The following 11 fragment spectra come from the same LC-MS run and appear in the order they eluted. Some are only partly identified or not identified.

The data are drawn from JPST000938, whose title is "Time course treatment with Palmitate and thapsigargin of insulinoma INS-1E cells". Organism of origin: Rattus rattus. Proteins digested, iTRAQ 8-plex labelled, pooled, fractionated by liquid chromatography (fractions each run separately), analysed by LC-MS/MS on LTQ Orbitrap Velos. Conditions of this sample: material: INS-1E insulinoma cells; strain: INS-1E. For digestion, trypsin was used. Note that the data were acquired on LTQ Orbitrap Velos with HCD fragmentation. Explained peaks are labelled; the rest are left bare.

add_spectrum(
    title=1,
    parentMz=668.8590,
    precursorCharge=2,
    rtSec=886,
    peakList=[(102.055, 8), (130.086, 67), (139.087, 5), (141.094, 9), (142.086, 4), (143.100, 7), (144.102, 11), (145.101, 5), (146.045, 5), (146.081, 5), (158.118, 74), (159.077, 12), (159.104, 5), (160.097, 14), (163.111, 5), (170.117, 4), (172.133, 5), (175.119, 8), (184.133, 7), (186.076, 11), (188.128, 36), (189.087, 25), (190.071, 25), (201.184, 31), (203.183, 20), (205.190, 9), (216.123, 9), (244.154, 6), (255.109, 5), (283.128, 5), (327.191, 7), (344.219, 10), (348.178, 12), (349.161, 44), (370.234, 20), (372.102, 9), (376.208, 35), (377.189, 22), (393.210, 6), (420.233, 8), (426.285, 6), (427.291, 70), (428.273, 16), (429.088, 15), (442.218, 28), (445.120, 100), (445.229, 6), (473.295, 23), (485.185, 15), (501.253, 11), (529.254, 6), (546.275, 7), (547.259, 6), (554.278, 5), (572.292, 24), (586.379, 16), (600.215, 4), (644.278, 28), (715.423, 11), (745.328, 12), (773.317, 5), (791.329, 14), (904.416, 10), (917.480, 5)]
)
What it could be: unknown

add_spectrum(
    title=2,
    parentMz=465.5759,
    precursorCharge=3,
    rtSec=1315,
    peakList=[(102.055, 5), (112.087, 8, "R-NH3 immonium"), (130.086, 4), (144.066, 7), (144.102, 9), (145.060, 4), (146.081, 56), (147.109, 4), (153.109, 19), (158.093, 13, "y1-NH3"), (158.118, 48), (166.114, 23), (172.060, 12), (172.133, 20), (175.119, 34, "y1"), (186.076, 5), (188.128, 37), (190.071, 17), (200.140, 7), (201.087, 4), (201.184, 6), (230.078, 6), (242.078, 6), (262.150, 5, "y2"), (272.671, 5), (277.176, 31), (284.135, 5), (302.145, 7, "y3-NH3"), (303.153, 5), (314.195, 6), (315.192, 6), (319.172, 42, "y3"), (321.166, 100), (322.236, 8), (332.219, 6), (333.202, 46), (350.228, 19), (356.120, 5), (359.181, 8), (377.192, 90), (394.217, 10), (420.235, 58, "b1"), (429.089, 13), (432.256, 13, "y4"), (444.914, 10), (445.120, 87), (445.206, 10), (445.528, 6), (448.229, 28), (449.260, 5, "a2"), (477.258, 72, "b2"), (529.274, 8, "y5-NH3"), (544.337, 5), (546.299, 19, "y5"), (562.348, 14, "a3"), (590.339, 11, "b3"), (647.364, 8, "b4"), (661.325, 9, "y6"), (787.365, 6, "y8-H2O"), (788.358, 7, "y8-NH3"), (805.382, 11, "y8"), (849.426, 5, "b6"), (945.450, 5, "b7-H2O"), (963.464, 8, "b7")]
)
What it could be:
  (itraq8)-DGLGSDNIGSR: 0.99
Elemental formula: C49[13C]7H95N18[15N]O22
From protein: RNA-binding protein 10 (Rbm10, P70501)
Position in protein: 776-786
Residues whose order the peaks leave open: none

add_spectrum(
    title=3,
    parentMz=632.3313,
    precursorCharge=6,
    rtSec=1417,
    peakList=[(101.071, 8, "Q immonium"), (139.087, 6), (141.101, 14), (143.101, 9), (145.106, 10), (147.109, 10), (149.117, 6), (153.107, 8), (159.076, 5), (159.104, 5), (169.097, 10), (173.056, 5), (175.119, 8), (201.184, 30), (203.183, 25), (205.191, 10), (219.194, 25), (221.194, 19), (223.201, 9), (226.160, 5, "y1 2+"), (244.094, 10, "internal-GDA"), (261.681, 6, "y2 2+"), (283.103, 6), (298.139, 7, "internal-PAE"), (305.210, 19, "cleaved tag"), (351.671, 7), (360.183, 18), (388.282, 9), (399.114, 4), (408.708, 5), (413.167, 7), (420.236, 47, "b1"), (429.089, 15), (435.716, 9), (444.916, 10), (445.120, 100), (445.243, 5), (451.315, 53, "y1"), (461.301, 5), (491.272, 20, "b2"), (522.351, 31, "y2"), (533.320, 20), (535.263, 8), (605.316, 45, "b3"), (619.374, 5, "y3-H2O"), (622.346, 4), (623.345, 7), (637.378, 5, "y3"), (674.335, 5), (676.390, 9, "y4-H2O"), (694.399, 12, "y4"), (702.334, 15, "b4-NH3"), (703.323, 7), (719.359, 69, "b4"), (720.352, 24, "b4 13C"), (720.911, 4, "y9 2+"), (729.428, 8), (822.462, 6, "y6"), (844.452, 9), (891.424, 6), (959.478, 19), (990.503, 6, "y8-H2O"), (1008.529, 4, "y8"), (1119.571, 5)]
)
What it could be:
  (itraq8)-DANNPAENGDAK(itraq8)TDQAQK(itraq8)ADGAGDAK(itraq8): 0.90
Elemental formula: C129[13C]28H258N46[15N]4O57
Residues whose order the peaks leave open: P5-Q17, A19-D20, G21-A22

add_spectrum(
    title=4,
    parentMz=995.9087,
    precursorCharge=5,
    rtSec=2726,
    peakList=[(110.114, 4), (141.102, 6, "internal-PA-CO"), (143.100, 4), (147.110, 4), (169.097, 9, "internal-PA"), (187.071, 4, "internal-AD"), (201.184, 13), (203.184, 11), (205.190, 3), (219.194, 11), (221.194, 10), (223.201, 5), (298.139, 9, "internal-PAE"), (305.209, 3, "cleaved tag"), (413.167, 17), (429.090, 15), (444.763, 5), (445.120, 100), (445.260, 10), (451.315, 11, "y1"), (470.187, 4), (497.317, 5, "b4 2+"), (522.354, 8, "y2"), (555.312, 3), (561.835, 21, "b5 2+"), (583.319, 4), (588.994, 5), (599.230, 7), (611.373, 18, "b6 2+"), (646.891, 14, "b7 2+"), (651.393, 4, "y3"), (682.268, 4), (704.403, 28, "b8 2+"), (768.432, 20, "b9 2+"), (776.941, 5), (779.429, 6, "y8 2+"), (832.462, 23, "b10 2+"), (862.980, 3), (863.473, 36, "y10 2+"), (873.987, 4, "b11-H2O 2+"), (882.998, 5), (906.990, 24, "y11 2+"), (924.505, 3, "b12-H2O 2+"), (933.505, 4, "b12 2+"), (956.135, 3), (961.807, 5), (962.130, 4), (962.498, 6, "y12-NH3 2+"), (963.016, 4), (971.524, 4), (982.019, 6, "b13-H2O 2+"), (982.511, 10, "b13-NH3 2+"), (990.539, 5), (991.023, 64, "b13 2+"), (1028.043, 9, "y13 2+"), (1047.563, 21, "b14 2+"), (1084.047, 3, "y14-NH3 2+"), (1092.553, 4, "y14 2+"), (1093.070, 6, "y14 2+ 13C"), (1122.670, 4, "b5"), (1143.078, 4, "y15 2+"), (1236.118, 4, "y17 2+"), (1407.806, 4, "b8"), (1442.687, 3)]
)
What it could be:
  (itraq8)-GK(itraq8)QAEVADQQTTDLPAENGETENQSPASEEEK(itraq8)EAK(itraq8): 0.99
Elemental formula: C180[13C]28H340N56[15N]4O79
From protein: High-mobility group nucleosome binding domain 1 (Hmgn1, Q5U1W8)
Position in protein: 60-94
Residues whose order the peaks leave open: G1-A4, P15-N18, G19-E20, N23-Q24, P26-A27, S28-K32

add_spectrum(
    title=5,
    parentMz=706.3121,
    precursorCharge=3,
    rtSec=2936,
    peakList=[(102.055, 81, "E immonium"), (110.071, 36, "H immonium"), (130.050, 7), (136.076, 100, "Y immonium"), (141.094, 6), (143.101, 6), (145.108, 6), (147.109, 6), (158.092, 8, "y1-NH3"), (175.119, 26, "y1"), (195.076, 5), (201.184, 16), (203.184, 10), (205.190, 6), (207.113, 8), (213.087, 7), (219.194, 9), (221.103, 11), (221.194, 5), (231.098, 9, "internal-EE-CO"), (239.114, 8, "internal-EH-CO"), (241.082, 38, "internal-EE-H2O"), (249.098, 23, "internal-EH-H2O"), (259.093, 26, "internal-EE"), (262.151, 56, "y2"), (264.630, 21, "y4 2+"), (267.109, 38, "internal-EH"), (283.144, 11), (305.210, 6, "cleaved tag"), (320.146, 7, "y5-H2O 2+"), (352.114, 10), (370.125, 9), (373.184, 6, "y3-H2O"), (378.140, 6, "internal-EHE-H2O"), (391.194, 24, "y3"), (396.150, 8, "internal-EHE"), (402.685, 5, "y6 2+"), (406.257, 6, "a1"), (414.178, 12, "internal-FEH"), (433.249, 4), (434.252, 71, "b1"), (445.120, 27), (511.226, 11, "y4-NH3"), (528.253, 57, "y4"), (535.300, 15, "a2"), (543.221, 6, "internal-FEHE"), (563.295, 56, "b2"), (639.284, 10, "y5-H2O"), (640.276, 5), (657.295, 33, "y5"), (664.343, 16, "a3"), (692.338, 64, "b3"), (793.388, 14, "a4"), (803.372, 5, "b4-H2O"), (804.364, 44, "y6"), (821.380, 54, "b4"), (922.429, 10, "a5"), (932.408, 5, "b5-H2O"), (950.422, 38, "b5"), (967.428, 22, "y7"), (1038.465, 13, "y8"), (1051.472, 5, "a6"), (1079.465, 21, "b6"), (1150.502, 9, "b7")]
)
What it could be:
  (itraq8)-EEEEEEAYFEHESR: 0.99
Elemental formula: C83[13C]7H129N22[15N]O36
From protein: PNMA family member 2 (Pnma2, D4A068)
Position in protein: 333-346
Residues whose order the peaks leave open: none

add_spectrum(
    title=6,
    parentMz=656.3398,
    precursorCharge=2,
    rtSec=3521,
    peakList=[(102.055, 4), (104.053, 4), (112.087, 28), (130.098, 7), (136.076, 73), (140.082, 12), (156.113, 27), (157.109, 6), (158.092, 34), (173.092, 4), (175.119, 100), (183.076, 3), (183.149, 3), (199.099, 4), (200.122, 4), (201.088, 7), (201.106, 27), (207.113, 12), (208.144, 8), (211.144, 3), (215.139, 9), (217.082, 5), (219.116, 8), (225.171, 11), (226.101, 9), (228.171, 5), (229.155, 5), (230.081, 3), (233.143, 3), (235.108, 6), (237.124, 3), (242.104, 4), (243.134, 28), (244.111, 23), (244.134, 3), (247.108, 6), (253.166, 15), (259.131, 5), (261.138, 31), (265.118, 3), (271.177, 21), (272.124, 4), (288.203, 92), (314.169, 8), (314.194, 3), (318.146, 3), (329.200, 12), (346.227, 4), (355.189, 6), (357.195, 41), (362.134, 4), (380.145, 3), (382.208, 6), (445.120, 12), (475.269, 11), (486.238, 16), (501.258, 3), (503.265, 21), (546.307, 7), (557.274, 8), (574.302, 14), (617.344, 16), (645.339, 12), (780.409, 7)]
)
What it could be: no confident match

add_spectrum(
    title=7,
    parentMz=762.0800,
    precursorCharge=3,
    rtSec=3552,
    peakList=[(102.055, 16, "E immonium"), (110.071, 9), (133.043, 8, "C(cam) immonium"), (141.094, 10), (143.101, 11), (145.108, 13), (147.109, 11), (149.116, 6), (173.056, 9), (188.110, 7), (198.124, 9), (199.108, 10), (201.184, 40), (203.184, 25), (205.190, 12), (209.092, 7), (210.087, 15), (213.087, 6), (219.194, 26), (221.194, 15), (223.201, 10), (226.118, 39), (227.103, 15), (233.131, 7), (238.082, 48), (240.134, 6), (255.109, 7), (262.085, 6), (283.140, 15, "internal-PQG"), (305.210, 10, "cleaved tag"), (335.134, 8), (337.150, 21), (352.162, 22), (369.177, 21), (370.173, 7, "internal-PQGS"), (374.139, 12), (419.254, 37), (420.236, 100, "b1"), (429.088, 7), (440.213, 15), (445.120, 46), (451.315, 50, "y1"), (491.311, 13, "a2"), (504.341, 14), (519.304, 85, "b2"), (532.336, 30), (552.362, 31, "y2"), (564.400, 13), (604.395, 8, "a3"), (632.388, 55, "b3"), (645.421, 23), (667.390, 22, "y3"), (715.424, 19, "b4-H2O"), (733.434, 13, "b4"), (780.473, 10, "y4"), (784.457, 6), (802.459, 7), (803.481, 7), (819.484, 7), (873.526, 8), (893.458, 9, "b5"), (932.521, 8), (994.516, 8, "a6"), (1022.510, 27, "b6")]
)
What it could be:
  (itraq8)-DVITC(cam)EPQGSLIDTK(itraq8): 0.99
Elemental formula: C84[13C]14H166N24[15N]2O33S
Residues whose order the peaks leave open: P7-L11

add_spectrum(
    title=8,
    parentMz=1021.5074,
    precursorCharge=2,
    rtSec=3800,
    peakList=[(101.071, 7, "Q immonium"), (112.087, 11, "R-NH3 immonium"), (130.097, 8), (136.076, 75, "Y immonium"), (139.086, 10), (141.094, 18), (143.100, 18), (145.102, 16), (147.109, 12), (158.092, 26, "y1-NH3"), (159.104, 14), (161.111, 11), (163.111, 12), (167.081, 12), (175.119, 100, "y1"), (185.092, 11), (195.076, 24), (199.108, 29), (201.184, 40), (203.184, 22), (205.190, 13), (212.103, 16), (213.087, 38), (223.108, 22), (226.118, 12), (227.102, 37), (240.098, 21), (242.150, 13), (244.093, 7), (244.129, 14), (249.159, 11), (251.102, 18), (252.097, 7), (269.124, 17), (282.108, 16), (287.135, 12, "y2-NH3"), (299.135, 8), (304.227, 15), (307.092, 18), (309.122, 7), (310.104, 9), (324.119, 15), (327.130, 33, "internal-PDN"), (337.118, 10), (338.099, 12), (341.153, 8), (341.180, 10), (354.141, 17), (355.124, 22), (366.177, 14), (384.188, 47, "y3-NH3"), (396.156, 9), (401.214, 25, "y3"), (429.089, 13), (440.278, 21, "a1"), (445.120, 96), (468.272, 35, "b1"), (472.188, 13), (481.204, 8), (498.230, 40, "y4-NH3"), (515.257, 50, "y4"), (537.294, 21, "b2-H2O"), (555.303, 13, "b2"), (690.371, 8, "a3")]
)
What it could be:
  (itraq8)-YSYLQQDLPDNPER: 0.90
Elemental formula: C83[13C]7H136N23[15N]O30
From protein: RING-type E3 ubiquitin transferase (Trim27, A0A0G2K8V4)
Position in protein: 340-353
Residues whose order the peaks leave open: Y3-D10, P12-E13

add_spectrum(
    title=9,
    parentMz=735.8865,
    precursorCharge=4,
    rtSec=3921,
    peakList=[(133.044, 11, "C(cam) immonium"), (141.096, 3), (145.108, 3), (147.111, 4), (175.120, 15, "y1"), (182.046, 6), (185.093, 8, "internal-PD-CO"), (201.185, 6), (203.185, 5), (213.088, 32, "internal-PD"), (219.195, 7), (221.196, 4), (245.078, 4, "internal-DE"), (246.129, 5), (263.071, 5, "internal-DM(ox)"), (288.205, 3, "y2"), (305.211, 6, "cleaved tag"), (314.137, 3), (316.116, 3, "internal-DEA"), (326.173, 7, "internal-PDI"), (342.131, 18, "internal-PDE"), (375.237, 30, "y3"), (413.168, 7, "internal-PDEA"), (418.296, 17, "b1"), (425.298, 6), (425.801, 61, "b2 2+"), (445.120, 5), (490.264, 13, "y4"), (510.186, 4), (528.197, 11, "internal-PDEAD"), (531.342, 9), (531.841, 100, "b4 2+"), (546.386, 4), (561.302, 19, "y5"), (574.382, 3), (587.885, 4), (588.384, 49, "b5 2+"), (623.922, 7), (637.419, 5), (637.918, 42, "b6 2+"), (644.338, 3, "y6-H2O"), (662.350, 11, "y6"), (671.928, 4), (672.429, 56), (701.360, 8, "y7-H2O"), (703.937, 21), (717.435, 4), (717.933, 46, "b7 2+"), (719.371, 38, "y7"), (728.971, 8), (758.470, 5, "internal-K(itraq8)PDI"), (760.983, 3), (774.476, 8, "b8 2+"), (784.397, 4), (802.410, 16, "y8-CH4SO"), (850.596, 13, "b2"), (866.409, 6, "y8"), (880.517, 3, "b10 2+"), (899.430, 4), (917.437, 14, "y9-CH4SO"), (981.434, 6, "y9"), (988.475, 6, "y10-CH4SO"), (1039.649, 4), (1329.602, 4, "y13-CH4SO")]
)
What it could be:
  (itraq8)-LK(itraq8)PDIVC(cam)IPDEADM(ox)GTADSLR: 0.99
Elemental formula: C111[13C]14H210N32[15N]2O42S2
From protein: Translation initiation factor eIF2B subunit gamma (Eif2b3, P70541)
Position in protein: 71-91
Residues whose order the peaks leave open: P3-D4, P9-D10, E11-A12

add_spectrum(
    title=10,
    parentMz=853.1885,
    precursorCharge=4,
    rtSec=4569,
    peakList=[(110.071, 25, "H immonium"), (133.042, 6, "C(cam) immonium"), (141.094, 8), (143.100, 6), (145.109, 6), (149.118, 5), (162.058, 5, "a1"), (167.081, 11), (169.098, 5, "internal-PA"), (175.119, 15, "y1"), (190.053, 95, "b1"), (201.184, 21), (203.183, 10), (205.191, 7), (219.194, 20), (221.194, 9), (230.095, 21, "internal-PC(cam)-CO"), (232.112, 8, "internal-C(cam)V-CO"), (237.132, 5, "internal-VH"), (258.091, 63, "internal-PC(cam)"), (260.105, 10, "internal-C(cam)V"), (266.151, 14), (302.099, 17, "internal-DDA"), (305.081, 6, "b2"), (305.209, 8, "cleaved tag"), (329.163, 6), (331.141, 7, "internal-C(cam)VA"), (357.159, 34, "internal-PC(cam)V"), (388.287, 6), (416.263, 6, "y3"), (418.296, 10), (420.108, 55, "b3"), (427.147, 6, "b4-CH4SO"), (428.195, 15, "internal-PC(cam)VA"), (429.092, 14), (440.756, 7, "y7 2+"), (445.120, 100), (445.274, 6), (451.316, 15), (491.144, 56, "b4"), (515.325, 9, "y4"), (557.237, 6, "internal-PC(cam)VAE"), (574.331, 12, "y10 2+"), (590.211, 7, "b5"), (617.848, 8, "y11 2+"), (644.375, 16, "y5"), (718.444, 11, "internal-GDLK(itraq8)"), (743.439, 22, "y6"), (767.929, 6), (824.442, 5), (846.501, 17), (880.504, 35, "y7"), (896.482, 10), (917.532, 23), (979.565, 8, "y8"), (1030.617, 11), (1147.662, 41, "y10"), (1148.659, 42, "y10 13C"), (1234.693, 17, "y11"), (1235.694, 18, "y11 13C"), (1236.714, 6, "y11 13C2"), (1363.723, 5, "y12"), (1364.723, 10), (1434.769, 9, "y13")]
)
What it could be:
  (ac)-M(ox)DDAVGDLK(itraq8)QALPC(cam)VAESPAVHVEVLQR: 0.99
Elemental formula: C139[13C]7H241N40[15N]O48S2
From protein: Pachytene checkpoint protein 2 homolog (Trip13, Q5XHZ9)
Position in protein: 1-28
Residues whose order the peaks leave open: G6-V15, P19-A20, L26-Q27

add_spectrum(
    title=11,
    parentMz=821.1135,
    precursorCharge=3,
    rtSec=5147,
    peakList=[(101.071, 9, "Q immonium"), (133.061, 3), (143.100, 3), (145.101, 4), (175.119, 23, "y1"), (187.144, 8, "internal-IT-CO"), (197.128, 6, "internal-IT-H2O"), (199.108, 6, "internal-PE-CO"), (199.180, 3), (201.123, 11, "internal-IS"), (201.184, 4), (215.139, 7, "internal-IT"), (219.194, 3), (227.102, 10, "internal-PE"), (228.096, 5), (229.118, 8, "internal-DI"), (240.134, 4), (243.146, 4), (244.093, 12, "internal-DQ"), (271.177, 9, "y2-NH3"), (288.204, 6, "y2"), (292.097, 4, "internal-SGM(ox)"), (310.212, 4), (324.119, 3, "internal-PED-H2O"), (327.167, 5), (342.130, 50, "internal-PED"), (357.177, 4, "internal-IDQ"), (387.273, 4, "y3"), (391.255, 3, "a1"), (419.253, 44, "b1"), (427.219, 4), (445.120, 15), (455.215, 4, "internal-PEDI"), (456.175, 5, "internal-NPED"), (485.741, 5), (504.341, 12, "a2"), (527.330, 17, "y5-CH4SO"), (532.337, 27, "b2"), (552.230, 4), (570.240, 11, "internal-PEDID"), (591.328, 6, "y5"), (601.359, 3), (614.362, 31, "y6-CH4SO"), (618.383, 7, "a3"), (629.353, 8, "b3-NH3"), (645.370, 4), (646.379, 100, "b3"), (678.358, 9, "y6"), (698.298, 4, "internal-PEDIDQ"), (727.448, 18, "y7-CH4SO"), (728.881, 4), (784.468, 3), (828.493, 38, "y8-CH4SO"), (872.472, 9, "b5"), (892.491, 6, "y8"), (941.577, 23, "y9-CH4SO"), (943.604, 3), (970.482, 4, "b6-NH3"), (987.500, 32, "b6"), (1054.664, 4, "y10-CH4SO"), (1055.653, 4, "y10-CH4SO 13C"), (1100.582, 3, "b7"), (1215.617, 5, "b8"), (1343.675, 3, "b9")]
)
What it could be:
  (itraq8)-NLNPEDIDQLITISGM(ox)VIR: 0.99
Elemental formula: C99[13C]7H181N28[15N]O35S
Residues whose order the peaks leave open: P4-E5, T12-I13, G15-M16